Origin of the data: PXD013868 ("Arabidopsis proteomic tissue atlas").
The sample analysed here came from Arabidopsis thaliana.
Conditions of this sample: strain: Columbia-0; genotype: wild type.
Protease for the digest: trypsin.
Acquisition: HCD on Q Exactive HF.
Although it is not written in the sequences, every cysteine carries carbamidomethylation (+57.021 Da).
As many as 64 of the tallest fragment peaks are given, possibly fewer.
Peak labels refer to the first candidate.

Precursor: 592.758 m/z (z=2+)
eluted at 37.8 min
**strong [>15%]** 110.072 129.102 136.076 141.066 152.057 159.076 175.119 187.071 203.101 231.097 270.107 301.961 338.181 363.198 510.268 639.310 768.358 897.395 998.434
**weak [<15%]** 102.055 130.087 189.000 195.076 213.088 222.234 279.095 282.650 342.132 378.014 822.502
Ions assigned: y1 175.12; y3 363.20; y4 510.27; y5 639.31; y6 768.36; y7 897.40; y8 998.43; b2 187.07; b3-H2O 270.11; a2 159.08; int ET-CO 203.10; int ET-H2O 213.09; int ET 231.10; immonium E 102.06
Suggested sequence: GETEEEFSTR (99%)
Modifications: none
Molecular formula: C48H73N13O22
Theoretical neutral mass: 1183.4993 Da
Bonds covered: 7 of 9
Neutral mass: 1183.501 Da
Cleavage: one end was not made by the enzyme
Order taken from the database: G1-E2, S8-T9